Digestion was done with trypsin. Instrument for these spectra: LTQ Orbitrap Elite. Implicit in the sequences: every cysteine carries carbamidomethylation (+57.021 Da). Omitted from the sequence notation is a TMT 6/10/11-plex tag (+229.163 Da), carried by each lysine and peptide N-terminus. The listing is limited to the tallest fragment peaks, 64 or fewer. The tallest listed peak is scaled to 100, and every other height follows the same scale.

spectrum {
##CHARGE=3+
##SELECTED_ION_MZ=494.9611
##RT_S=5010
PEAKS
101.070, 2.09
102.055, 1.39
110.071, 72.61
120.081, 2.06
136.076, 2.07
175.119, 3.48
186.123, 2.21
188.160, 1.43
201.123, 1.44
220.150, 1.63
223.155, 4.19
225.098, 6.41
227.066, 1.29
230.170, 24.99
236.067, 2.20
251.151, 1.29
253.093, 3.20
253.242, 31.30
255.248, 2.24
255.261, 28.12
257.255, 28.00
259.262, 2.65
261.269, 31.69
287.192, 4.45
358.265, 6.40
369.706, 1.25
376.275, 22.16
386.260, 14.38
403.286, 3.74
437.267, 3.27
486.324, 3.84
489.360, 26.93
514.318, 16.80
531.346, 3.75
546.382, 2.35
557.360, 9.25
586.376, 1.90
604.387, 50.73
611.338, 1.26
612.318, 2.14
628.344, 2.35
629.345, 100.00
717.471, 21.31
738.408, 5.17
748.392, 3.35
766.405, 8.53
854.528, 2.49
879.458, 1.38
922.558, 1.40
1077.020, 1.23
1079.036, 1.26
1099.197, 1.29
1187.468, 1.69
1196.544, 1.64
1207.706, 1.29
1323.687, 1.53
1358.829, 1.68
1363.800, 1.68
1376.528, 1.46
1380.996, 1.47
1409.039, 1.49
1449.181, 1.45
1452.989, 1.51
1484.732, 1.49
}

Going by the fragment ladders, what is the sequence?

Precursor m/z 494.9611 at 3+ works out to 1481.861 Da neutral mass.

y-ion series, C-terminus onward, starting at 19.018 (water plus a proton):
y1 376.275: +357.257 = K(+229.16)
y2 489.360: +113.085 = L/I
y3 604.387: +115.027 = D
y4 717.471: +113.084 = L/I
y5 854.528: +137.057 = H
Going from the last y ion to the whole peptide (MH+): 628.34 = an unresolved gap

b series, read from the N-terminus, beginning at a proton (1.007):
b1 287.192: +286.185 = G with the terminal +229.16
b2 386.260: +99.068 = V
b3 514.318: +128.058 = Q
b4 629.345: +115.027 = D
b5 766.405: +137.060 = H

The matched peptide reads GVQDHIDLK and has a calculated mass of 1481.861 Da. The steps do not tell L from I, so the letters chosen there are not shown by the ladders.

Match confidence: firm, 99%
Peak annotations:
| m/z | ion |
|---|---|
| 101.070 | imm Q |
| 110.071 | imm H |
| 223.155 | int HI-CO |
| 225.098 | int DH-CO |
| 230.170 | cleaved tag |
| 251.151 | int HI |
| 253.093 | int DH |
| 287.192 | b(1) |
| 358.265 | a(2) |
| 376.275 | y(1) |
| 386.260 | b(2) |
| 486.324 | a(3) |
| 489.360 | y(2) |
| 514.318 | b(3) |
| 586.376 | y(3)-H2O |
| 604.387 | y(3) |
| 611.338 | b(4)-H2O |
| 612.318 | b(4)-NH3 |
| 629.345 | b(4) |
| 717.471 | y(4) |
| 738.408 | a(5) |
| 748.392 | b(5)-H2O |
| 766.405 | b(5) |
| 854.528 | y(5) |